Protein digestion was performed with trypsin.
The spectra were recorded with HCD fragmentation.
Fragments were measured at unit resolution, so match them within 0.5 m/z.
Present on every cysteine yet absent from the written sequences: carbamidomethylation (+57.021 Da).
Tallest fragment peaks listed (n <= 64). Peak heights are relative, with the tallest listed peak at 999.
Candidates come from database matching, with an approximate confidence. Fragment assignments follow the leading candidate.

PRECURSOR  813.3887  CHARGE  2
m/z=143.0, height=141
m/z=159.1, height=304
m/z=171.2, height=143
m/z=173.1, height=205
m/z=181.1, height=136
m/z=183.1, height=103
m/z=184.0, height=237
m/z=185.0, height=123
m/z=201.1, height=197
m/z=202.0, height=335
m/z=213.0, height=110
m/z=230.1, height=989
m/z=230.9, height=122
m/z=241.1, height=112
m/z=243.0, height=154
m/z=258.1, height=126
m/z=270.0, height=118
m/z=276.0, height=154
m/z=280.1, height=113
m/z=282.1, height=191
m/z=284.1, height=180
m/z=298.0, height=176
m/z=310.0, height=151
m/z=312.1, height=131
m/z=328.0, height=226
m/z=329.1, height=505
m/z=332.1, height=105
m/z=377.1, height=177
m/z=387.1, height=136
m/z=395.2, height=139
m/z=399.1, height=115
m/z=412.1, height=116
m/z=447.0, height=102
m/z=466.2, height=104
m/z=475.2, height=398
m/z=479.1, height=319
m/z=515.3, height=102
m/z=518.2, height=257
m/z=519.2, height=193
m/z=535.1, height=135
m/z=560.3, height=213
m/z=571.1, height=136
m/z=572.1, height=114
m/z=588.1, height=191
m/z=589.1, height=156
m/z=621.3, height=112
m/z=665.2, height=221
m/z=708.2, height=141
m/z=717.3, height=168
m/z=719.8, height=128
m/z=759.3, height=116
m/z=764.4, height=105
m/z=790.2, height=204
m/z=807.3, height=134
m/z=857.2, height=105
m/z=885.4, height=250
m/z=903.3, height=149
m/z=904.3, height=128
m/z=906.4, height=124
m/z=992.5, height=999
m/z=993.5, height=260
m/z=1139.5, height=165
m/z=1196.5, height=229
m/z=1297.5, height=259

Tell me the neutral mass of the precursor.
The value is 1624.763 Da, the product of (m/z − 1.00728) and 2.

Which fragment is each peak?
y8 (992.5), b2 (230.1), b3 (329.1), a2 (202.0), y8 isotope (993.5), y11 (1297.5), y4 (518.2), y10 (1196.5), y5 (665.2), y9 (1139.5), y2 (276.0), y3-H2O (387.1), b3-NH3 (312.1), y2-H2O (258.1), b4-H2O (412.1), b2-NH3 (213.0)

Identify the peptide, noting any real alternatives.
NDVTGFPTEFLEEK (0.99)

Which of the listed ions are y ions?
y2, y4, y5, y8, y9, y10 and y11.

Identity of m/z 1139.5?
For m/z 1139.5, the assignment is y9: the last 9 residues (FPTEFLEEK), charge 1+.